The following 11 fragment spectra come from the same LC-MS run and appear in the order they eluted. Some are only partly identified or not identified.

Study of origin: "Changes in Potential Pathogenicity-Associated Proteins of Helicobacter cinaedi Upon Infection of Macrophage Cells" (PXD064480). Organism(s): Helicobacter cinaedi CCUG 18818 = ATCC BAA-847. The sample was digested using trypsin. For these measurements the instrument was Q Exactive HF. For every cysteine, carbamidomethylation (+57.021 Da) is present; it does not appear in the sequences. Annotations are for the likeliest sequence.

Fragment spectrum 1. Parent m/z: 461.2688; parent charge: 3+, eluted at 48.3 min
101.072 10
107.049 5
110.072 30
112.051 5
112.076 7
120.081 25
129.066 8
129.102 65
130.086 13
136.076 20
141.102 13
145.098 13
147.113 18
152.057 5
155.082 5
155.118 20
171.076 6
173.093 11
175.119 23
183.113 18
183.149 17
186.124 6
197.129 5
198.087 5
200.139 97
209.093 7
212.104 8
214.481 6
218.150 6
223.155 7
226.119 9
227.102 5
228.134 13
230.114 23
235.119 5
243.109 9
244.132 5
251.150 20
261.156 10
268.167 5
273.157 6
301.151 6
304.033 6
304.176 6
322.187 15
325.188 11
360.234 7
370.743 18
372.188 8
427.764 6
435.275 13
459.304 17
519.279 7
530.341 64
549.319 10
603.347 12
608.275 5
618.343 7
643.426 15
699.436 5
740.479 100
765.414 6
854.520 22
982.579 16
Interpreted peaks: no ion series assigned
Candidates, best first: no peptide assigned

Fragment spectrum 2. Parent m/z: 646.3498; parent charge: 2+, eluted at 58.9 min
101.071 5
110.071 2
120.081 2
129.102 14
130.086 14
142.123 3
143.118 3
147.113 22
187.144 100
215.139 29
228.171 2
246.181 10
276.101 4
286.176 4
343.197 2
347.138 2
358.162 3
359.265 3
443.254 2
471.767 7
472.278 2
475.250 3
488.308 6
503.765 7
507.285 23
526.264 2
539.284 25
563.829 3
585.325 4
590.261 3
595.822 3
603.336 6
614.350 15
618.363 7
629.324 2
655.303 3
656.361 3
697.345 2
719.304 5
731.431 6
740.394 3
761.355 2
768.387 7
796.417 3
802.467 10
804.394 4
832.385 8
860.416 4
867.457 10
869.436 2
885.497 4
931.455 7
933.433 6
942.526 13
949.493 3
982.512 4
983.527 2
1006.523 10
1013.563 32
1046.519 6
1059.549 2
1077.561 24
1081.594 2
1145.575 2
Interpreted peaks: no ion series assigned
Candidates, best first: none found

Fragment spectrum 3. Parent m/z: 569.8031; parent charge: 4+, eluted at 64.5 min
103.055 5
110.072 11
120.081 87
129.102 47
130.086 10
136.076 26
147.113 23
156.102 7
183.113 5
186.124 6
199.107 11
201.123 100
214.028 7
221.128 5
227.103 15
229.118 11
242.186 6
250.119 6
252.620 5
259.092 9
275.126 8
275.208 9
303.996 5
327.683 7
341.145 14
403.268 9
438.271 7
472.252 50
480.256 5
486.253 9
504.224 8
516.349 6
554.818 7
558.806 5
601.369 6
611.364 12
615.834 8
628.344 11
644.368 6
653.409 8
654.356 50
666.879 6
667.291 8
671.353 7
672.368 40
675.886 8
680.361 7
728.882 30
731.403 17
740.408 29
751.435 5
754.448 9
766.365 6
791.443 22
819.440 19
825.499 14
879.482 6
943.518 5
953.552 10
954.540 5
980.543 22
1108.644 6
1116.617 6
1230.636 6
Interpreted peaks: no ion series assigned
Candidates, best first: no confident match

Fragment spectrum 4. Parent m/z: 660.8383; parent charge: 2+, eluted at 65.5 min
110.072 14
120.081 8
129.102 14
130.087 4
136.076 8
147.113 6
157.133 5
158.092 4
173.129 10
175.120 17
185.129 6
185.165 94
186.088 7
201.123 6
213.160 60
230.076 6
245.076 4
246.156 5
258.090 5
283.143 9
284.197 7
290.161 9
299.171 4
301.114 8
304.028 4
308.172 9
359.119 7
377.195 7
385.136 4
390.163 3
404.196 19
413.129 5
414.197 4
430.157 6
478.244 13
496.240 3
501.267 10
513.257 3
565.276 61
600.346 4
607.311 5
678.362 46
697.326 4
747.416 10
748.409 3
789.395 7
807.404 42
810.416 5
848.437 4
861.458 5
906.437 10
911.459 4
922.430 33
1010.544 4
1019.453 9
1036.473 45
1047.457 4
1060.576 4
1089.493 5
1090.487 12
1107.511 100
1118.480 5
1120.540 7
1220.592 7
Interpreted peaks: 175.12: y1 +R, 246.16: y2 +A, 377.20: y3 +M, 478.24: y4 +T, 565.28: y5 +S, 678.36: y6 +I, 807.40: y7 +E, 922.43: y8 +D, 1036.47: y9 +N, 1107.51: y10 +A, 1220.59: y11 +L, 213.16: b2 +VL, 284.20: b3 +A, 158.09: y1-NH3, 789.40: y7-H2O, 1019.45: y9-NH3, 1089.49: y10-H2O, 1090.49: y10-NH3, 496.24: b5-NH3, 185.17: a2, 157.13: internal LA-CO, 173.13: internal IS-CO, 185.13: internal LA, 186.09: internal AN, 201.12: internal IS, 230.08: internal ND, 245.08: internal DE, 299.17: internal LAN, 301.11: internal AND, 359.12: internal NDE, 414.20: internal LAND, 430.16: internal ANDE
Candidates, best first:
  VLANDEISTMAR with an M+1 precursor: strong
PTMs: none

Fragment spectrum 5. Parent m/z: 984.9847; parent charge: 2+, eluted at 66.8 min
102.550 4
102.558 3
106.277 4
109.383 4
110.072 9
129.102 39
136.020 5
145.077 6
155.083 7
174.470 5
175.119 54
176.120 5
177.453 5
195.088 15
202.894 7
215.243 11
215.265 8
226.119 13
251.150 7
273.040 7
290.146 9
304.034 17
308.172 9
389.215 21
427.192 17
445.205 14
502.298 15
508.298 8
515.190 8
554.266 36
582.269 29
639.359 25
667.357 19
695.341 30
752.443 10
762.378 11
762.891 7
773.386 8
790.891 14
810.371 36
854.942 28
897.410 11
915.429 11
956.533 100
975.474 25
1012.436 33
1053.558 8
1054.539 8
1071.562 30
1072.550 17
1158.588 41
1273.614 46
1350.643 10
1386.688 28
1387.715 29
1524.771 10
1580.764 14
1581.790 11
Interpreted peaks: no ion series assigned
Candidates, best first: unknown

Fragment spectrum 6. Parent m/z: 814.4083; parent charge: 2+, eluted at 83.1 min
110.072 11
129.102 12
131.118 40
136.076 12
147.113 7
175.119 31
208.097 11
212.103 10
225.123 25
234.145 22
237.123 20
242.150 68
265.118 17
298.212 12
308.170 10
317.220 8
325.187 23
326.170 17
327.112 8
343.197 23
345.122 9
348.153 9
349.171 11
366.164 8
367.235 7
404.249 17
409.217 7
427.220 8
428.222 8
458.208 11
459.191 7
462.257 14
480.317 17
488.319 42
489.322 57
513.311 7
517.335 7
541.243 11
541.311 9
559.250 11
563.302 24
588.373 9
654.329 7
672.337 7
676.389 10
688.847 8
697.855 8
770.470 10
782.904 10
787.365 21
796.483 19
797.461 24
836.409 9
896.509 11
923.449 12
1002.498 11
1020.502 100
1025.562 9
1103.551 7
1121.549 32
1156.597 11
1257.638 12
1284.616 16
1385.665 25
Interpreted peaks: no ion series assigned
Candidates, best first: no confident match

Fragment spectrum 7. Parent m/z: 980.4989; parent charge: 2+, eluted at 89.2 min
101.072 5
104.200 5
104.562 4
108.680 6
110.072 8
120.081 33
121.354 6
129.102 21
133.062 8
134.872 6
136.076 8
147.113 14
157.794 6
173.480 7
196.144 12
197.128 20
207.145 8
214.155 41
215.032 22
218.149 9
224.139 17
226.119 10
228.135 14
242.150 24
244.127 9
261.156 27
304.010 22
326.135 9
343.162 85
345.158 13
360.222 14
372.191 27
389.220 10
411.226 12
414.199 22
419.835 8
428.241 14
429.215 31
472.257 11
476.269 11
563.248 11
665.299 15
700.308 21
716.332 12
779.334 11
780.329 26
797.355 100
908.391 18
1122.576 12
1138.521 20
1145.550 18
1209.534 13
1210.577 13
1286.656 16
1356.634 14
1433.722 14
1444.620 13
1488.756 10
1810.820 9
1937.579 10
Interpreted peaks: 147.11: y1 +K, 261.16: y2 +N, 360.22: y3 +V, 1286.66: y11, 1433.72: y12 +F, 228.14: b2 +IN, 343.16: b3 +D, 129.10: y1-H2O, 244.13: y2-NH3, 326.14: b3-NH3, 1138.52: b10-NH3, 414.20: internal NDIA, 101.07: immonium Q, 110.07: immonium H, 120.08: immonium F
Candidates, best first:
  INDIAFSEQHANFLVNK: strong
PTMs: none
Precursor error: -0.9 ppm
Species: Helicobacter cinaedi

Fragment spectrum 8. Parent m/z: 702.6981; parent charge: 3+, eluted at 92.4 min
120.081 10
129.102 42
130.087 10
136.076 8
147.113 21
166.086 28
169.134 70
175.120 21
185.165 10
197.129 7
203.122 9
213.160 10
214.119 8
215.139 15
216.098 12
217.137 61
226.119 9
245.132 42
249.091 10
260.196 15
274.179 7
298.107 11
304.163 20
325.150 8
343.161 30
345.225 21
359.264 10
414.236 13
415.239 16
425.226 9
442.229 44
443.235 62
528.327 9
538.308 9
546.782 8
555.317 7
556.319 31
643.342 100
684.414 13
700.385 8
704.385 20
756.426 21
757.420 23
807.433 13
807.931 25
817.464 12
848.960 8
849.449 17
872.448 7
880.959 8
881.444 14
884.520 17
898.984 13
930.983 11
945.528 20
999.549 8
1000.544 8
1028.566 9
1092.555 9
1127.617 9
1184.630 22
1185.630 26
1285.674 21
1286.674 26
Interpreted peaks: no ion series assigned
Candidates, best first: unidentified

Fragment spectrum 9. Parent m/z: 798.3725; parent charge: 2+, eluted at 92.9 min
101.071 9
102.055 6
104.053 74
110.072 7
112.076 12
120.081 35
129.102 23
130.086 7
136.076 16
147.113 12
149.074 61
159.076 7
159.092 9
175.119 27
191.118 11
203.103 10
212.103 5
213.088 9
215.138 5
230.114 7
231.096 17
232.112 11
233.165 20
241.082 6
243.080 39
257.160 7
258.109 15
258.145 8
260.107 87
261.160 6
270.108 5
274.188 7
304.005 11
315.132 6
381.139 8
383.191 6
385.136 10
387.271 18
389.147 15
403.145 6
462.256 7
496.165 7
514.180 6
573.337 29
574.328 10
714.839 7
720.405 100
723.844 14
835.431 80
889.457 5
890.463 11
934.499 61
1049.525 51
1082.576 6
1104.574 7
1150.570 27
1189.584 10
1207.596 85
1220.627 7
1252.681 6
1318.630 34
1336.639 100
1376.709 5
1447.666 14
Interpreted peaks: no ion series assigned
Candidates, best first: none found

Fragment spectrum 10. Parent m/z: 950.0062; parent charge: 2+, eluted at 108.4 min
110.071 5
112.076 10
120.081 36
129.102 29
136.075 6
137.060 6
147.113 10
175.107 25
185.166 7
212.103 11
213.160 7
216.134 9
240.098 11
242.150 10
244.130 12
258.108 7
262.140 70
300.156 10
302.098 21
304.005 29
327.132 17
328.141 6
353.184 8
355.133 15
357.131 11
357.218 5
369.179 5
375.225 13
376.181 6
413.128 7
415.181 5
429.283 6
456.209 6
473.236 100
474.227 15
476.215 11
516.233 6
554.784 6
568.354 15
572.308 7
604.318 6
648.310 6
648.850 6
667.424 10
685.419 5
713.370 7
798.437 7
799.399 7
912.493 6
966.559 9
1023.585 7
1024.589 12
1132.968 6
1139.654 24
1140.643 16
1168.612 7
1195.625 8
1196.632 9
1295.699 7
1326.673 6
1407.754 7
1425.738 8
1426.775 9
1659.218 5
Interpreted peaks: 147.11: y1 +K, 262.14: y2 +D, 1426.78: y12, 242.15: b2 +QI, 473.24: b5 +GSS, 572.31: b6 +V, 129.10: y1-H2O, 244.13: y2-H2O, 369.18: b4-NH3, 456.21: b5-NH3, 120.08: immonium F, 136.08: immonium Y
Candidates, best first:
  QIGSSVKPFIYQAAFDK: weak

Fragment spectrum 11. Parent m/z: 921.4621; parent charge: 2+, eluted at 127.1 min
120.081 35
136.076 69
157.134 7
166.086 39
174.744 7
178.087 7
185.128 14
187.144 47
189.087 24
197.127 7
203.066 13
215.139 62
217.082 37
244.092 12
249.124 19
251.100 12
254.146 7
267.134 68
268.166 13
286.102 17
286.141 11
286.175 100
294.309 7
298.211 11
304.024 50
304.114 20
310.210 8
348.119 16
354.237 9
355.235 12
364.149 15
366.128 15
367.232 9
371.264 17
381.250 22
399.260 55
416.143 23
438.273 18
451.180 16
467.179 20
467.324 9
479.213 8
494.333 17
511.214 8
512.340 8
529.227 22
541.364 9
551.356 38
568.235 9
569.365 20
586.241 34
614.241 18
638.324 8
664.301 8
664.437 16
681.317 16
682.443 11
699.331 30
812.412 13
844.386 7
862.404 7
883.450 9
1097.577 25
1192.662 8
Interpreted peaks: no ion series assigned
Candidates, best first: no peptide assigned